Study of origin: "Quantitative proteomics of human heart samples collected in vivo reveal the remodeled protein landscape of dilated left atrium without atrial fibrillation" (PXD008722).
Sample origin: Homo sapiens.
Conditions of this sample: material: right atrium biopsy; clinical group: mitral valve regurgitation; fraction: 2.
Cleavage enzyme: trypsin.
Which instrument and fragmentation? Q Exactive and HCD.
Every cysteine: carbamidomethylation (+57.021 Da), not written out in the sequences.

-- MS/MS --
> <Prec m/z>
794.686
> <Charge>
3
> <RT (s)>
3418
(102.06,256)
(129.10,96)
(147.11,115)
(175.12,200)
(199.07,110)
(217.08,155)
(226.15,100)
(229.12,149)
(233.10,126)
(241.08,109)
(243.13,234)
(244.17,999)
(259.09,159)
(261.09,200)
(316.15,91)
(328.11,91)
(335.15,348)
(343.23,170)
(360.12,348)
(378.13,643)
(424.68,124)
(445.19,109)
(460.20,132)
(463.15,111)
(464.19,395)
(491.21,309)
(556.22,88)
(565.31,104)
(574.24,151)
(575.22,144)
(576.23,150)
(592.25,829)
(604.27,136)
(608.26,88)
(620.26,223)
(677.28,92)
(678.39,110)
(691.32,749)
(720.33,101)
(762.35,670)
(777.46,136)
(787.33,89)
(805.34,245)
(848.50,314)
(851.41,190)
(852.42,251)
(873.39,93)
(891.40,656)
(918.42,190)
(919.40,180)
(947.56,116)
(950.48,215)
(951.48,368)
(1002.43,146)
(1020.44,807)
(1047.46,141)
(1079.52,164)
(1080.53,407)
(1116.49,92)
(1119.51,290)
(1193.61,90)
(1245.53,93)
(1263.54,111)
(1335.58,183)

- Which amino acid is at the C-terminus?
  The residue is arginine (R).

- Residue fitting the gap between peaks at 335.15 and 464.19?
  A gap of 129.04 fits glutamate (E), residue mass 129.04.

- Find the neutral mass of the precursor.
  2381.036 Da, calculated as (m/z − 1.00728) × 3.

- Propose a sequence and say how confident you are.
  MESDLTQLQ(+0.98)SEVEEAVQECR
Probability correct: 95%

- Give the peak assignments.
  102.06 -> imm(E); 175.12 -> y1; 199.07 -> ES-H2O internal; 217.08 -> ES internal; 229.12 -> DL internal; 233.10 -> a2; 241.08 -> EE-H2O internal; 243.13 -> LQ(+0.98) internal; 259.09 -> EE internal; 261.09 -> b2; 316.15 -> SDL internal; 335.15 -> y2; 445.19 -> ESDL internal; 463.15 -> b4; 464.19 -> y3; 574.24 -> y4-H2O; 575.22 -> y4-NH3; 576.23 -> b5; 592.25 -> y4; 677.28 -> b6; 691.32 -> y5; 762.35 -> y6; 787.33 -> b7-H2O; 805.34 -> b7; 873.39 -> y7-H2O; 891.40 -> y7; 918.42 -> b8; 1002.43 -> y8-H2O; 1020.44 -> y8; 1047.46 -> b9; 1116.49 -> b10-H2O; 1119.51 -> y9; 1245.53 -> b11-H2O; 1263.54 -> b11; 1335.58 -> y11

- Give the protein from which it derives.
  Myosin-6 (MYH6, P13533), residues 1732 to 1751.

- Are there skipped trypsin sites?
  Zero.

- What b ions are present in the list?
  b2, b4, b5, b6, b7, b8, b9 and b11.

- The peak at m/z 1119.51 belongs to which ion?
  m/z 1119.51 represents y9, namely the last 9 residues (VEEAVQECR), charge 1+.